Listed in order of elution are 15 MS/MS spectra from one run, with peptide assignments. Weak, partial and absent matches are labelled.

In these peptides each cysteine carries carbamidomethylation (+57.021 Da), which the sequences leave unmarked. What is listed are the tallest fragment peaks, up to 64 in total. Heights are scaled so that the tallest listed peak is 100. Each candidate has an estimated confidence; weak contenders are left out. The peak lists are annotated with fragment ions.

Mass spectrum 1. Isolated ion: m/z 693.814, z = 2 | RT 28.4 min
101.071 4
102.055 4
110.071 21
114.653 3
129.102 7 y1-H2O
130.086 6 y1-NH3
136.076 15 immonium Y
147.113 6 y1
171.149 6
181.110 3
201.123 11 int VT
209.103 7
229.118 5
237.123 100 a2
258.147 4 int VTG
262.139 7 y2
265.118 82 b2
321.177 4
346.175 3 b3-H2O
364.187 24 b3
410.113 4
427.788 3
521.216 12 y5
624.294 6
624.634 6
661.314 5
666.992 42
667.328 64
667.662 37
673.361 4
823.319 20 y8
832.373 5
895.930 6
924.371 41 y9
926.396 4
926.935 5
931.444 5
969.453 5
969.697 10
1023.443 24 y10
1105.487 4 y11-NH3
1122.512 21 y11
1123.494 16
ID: TYVVTGNMGSN(deam)DK
Assignment confidence: high, 98%
Calculated monoisotopic mass: 1385.6133 Da

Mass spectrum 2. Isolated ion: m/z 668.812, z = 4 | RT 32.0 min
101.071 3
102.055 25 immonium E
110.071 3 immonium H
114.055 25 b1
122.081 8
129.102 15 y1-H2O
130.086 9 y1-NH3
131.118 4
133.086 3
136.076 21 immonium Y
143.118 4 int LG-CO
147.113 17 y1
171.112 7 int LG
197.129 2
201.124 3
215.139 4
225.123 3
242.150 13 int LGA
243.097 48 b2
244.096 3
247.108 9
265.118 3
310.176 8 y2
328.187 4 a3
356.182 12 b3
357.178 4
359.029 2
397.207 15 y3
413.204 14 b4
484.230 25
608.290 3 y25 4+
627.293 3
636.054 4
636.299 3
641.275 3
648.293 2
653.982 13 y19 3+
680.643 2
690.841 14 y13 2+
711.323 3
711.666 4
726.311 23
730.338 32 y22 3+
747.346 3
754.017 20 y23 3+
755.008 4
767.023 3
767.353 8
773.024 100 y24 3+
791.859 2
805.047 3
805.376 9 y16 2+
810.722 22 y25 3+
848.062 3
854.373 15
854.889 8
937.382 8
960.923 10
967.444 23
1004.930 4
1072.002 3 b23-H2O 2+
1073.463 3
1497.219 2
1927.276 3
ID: (ac)-AELGAGGDGHRGGDGAVRSETAPDSYK
Assignment confidence: fairly high, 90%
Calculated monoisotopic mass: 2671.2222 Da

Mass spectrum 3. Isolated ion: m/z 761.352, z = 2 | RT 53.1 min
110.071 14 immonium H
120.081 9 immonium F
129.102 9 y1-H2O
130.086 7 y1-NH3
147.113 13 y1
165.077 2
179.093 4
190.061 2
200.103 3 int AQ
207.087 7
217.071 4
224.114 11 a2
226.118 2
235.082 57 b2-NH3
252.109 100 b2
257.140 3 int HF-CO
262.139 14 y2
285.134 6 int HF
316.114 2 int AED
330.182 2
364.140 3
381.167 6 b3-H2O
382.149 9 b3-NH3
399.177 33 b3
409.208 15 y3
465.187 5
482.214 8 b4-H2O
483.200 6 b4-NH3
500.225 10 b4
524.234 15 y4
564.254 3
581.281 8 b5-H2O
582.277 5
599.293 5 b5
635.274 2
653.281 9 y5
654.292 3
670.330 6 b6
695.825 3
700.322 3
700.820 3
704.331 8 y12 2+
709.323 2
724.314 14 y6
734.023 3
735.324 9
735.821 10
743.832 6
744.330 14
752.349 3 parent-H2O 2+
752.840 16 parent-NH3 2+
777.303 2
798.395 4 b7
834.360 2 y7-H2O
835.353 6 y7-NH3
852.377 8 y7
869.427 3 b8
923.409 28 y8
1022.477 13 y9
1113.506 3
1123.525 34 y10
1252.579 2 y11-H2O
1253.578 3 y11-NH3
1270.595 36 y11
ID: NHFTVAQAEDFDK
Assignment confidence: high, 99%
Calculated monoisotopic mass: 1520.6896 Da

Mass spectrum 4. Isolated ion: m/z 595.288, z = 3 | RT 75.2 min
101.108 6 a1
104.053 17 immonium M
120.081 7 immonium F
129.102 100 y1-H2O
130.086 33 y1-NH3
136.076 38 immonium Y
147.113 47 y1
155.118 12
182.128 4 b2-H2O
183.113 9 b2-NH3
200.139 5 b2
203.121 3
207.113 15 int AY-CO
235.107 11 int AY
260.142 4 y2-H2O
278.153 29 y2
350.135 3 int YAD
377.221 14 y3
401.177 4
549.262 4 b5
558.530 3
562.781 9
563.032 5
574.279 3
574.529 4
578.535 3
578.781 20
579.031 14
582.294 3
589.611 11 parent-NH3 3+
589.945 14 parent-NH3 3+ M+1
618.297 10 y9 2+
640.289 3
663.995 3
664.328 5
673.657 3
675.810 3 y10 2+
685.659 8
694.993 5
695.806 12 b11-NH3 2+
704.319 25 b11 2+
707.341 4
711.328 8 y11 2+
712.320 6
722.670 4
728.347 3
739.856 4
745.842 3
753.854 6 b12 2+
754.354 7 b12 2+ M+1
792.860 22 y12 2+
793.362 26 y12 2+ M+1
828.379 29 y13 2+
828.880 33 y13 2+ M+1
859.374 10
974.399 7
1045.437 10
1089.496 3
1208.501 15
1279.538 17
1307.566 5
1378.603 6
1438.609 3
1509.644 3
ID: KAYADFYRNYDVMK
Assignment confidence: high, 99%
Calculated monoisotopic mass: 1782.8399 Da

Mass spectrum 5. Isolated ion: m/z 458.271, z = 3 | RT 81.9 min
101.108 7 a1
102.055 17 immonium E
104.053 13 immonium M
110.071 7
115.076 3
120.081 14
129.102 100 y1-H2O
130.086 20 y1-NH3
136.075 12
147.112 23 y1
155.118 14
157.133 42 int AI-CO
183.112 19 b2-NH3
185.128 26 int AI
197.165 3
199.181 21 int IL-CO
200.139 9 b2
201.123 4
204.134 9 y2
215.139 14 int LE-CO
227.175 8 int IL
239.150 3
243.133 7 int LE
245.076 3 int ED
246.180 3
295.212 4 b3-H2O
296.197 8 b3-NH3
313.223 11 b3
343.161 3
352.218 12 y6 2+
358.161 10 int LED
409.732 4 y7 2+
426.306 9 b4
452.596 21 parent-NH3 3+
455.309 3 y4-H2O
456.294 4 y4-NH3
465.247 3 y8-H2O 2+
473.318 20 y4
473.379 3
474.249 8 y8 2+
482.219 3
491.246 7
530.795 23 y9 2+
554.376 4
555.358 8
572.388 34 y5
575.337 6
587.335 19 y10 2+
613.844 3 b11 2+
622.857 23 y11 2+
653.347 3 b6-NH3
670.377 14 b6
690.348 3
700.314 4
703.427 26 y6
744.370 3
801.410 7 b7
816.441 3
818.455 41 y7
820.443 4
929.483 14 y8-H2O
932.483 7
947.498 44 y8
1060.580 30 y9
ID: KAILEDMVRLGK
Assignment confidence: high, 99%
Calculated monoisotopic mass: 1371.7908 Da

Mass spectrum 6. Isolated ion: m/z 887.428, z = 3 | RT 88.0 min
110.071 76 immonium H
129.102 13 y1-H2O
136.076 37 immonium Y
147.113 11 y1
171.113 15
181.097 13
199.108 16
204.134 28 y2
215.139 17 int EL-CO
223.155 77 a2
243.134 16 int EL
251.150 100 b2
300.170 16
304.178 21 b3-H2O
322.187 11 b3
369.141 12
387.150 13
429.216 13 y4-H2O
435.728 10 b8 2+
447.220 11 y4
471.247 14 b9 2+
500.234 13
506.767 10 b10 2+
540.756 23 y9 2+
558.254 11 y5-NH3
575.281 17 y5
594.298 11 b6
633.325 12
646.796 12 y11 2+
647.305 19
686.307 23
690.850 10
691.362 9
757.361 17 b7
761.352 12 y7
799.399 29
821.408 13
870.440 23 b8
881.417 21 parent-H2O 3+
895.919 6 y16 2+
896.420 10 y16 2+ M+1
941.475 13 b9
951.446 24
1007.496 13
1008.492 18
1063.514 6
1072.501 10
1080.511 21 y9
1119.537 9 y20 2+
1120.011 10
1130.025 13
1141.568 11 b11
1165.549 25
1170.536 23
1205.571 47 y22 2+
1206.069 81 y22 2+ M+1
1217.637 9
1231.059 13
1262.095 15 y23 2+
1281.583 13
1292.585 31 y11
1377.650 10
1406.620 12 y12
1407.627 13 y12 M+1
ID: HLATGNYLAAELNPDYRDAQNEGK
Assignment confidence: high, 99%
Calculated monoisotopic mass: 2659.2627 Da

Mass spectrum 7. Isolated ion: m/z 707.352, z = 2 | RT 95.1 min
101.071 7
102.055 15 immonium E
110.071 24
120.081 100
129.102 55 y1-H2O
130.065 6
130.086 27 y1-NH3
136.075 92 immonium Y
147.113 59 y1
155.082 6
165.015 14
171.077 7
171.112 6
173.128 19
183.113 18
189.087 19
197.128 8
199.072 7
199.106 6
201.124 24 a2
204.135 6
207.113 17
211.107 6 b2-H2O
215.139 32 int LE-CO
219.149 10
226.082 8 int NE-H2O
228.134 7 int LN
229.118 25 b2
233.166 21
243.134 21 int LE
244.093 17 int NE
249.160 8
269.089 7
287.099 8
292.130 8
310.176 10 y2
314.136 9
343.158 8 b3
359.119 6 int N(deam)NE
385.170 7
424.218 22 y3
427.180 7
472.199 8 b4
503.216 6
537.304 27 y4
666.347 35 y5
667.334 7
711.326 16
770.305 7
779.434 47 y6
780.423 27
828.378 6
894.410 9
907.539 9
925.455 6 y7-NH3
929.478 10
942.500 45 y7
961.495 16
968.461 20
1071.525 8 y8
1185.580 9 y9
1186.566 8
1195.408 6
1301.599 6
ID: LN(deam)NEYLELNYK
Assignment confidence: medium, 70%
Competing matches: LNN(deam)EYLELNYK, very low, 25%
The doubt is over which residue is modified.

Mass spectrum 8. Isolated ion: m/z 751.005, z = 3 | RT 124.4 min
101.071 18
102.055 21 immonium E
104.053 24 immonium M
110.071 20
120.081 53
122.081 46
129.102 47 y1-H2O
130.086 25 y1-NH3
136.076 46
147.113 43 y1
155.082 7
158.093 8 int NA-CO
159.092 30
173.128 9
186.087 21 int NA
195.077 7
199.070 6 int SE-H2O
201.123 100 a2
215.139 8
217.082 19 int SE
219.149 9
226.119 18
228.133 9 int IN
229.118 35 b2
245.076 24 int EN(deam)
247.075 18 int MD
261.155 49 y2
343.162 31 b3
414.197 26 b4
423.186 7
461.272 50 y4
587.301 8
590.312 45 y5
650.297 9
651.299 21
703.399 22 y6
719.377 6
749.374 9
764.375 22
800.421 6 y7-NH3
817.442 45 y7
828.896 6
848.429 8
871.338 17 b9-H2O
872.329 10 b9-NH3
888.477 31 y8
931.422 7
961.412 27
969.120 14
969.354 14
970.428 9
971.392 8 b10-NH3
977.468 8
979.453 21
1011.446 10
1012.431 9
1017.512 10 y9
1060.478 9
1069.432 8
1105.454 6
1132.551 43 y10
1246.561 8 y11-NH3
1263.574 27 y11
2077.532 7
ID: DINASEN(deam)GSVMDEANLESLNK
Assignment confidence: high, 99%
Calculated monoisotopic mass: 2249.9958 Da

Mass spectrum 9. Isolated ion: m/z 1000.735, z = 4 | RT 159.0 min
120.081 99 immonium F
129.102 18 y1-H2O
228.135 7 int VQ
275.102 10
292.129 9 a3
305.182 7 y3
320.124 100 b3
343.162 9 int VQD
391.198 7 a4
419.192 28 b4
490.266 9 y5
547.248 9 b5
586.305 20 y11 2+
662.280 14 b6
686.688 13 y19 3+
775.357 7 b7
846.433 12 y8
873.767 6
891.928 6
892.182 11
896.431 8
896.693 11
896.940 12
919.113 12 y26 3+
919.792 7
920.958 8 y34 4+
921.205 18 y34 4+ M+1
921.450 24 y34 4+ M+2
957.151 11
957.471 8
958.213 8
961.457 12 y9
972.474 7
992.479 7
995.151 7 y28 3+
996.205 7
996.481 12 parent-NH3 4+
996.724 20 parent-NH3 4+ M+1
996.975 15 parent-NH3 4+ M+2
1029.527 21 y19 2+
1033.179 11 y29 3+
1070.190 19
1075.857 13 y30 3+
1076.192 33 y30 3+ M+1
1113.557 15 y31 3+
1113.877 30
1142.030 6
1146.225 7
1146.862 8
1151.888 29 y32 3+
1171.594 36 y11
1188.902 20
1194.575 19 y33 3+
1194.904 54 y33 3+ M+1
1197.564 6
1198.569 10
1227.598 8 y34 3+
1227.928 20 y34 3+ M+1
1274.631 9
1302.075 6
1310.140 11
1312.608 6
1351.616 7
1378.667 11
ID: DGFVQDIQNDIHASSSLN(deam)GRSTEEVKPIDENLGQTGK
Assignment confidence: medium, 80%
Competing matches: DGFVQDIQN(deam)DIHASSSLNGRSTEEVKPIDENLGQTGK, very low, 5%
The doubt is over which residue is modified.

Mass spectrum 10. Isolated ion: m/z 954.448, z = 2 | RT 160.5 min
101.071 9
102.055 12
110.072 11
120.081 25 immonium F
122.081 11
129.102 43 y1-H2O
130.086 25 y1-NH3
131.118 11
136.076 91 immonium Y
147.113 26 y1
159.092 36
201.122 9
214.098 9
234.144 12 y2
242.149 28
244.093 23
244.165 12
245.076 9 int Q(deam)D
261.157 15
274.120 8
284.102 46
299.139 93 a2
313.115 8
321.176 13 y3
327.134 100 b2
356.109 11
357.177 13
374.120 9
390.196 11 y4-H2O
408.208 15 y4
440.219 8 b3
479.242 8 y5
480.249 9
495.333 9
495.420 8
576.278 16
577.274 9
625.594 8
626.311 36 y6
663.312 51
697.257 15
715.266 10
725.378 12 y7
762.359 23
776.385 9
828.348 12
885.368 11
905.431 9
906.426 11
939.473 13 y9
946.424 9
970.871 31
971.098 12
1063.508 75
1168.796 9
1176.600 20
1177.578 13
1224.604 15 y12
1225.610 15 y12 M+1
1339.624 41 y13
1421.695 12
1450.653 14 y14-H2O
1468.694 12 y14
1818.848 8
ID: YYLQ(deam)DGDLDVVFASSSK
Assignment confidence: high, 98%
Calculated monoisotopic mass: 1906.8836 Da

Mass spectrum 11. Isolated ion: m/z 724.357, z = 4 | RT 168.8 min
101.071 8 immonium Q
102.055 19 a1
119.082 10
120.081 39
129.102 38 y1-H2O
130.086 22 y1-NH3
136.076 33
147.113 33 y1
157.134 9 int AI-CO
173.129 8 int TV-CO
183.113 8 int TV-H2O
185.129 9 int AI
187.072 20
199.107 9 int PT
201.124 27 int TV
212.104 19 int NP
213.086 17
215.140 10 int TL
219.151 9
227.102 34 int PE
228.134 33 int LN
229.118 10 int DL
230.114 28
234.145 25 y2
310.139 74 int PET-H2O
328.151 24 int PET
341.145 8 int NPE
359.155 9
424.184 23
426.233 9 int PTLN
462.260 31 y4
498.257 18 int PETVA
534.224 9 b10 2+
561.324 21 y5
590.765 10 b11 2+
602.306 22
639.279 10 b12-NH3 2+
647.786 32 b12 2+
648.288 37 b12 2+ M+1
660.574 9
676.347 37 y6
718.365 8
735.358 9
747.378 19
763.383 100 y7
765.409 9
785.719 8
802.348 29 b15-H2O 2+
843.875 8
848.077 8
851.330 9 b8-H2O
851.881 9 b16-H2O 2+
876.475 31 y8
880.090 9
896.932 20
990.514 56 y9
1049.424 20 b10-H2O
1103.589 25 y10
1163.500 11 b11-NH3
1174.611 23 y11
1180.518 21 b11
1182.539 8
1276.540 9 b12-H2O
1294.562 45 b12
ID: ENQGSHESPTLNPETVAINLSDVDLSK
Assignment confidence: high, 99%
Calculated monoisotopic mass: 2893.3941 Da

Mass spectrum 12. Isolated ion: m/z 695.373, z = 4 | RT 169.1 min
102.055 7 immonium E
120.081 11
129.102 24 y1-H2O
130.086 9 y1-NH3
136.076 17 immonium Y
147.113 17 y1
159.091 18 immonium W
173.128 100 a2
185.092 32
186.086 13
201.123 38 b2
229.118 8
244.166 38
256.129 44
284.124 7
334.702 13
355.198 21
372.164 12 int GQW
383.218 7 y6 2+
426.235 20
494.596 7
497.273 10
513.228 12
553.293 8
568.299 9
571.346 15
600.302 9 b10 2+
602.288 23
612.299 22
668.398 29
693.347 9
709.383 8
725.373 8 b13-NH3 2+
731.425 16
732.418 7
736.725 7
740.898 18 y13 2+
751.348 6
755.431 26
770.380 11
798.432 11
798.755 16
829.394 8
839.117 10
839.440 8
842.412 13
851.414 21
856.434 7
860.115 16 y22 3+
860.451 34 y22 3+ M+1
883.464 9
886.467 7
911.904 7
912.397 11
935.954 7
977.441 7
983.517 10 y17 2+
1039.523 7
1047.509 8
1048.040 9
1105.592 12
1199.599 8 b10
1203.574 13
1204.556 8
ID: SLGQWLQEEKVPAIYGVDTRM(ox)LTK
Assignment confidence: fairly high, 90%
Calculated monoisotopic mass: 2777.4422 Da

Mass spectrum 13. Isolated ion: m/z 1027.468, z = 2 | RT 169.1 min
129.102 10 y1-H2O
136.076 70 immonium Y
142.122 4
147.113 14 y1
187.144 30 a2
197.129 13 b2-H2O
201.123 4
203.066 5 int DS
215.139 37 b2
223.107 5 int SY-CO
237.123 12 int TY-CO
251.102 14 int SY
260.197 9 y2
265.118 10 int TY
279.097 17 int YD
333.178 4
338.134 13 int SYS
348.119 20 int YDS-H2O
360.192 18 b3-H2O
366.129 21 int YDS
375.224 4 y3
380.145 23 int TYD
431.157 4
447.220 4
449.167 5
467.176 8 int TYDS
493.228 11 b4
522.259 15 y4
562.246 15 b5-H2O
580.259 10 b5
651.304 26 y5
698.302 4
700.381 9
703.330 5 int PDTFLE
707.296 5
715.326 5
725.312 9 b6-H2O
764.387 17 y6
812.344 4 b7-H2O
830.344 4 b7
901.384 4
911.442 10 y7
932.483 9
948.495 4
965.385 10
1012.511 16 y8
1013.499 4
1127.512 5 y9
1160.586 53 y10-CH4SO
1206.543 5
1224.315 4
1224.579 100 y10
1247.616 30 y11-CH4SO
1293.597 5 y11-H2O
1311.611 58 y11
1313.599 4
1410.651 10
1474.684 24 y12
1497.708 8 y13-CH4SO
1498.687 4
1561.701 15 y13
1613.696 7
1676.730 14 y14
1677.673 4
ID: LTYDSYSPDTFLEM(ox)DLK
Assignment confidence: high, 99%
Calculated monoisotopic mass: 2052.9238 Da

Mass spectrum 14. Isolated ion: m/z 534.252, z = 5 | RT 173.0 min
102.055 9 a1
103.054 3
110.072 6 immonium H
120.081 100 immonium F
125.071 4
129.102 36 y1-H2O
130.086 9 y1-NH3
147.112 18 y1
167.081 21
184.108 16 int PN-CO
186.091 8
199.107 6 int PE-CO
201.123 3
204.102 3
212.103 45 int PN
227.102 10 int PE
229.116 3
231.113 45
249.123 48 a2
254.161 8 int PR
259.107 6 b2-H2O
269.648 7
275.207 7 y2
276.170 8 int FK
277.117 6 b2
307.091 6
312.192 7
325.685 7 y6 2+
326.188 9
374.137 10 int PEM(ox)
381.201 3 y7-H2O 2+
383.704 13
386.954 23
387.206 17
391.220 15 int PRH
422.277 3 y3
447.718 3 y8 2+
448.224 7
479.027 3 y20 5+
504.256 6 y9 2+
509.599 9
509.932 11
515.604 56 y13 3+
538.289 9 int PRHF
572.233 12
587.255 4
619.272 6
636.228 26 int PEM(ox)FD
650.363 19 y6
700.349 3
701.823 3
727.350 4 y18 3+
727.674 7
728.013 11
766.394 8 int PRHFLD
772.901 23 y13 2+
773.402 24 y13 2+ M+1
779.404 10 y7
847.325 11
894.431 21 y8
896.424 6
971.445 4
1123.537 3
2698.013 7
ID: EFPNPEM(ox)FDPRHFLDEGGNFKK
Assignment confidence: fairly high, 90%
Calculated monoisotopic mass: 2666.2224 Da

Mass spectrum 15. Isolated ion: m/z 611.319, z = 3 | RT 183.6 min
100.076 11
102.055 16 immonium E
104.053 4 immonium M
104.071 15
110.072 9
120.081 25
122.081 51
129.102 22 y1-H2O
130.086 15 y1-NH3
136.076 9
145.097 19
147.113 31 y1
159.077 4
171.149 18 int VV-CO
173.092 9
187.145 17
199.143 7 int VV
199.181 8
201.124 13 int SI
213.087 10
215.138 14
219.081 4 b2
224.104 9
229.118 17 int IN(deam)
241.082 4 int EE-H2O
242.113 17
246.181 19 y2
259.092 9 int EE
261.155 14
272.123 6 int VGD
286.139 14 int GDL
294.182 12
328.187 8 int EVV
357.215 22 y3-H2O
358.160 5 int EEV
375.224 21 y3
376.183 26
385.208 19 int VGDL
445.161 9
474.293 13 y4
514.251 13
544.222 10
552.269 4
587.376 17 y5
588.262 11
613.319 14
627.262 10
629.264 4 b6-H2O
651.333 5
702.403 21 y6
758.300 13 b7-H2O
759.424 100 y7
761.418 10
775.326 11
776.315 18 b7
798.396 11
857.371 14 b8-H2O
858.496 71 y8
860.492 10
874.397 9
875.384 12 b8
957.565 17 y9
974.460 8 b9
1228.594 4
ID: MSIN(deam)AEEVVVGDLVEVK
Assignment confidence: high, 99%
Calculated monoisotopic mass: 1830.9285 Da

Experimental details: Biological source: Homo sapiens. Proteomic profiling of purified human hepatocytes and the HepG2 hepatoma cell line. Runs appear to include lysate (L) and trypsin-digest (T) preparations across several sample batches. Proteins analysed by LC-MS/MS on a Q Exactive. Sample details: method: Q Exactive, LC-MS/MS. Proteins were subjected to digestion with trypsin. These are HCD spectra.